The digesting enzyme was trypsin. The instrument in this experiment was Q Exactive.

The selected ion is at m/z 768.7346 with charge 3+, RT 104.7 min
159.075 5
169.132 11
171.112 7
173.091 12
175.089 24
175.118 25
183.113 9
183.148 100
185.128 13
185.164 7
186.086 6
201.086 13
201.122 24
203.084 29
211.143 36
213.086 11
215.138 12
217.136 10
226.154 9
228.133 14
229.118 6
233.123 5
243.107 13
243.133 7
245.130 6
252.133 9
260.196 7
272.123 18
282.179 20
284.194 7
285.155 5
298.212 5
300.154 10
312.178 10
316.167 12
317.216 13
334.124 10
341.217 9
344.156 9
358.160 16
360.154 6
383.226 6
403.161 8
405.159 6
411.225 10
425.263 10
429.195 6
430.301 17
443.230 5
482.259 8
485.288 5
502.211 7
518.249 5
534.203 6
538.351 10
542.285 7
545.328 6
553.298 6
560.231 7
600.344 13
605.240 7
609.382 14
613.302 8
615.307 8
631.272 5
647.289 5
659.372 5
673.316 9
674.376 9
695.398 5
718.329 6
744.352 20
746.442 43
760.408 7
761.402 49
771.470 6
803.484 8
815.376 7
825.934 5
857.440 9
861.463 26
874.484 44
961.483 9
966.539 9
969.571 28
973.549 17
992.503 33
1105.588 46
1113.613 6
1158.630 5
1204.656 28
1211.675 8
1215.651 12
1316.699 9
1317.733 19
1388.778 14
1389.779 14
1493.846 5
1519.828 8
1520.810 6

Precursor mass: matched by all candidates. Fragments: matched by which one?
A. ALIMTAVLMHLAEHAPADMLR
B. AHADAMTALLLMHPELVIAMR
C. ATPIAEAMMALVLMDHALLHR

C. How many b and y ions does each candidate match? 3 for A, 1 for B and 20 for C.

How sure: confident, 99%
Peak annotations: 173.09 -> b2 | 175.12 -> y1 | 252.13 -> b3-H2O | 272.12 -> AEA internal | 282.18 -> PIA internal | 284.19 -> ALV internal | 298.21 -> ALL internal | 312.18 -> y2 | 316.17 -> MAL internal | 334.12 -> AMM internal | 360.15 -> LMD internal | 383.23 -> b4 | 403.16 -> AEAM internal | 405.16 -> AMMA internal | 411.23 -> PIAE internal | 425.26 -> y3 | 482.26 -> PIAEA internal | 538.35 -> y4 | 553.30 -> y9++ | 609.38 -> y5 | 613.30 -> PIAEAM internal | 659.37 -> y11++ | 746.44 -> y6 | 760.41 -> y13++ | 825.93 -> y14++ | 861.46 -> y7 | 961.48 -> y17++ | 992.50 -> y8 | 1105.59 -> y9 | 1204.66 -> y10 | 1317.73 -> y11 | 1388.78 -> y12 | 1389.78 -> y12 isotope | 1519.83 -> y13
Likely also present: LNLLNGAIVAIGNAPTALLEVAR, 3+, precursor 768.45. Ions: 228.13 -> b2 | 341.22 -> b3 | 771.47 -> y7 | 969.57 -> y9 | 1211.68 -> y12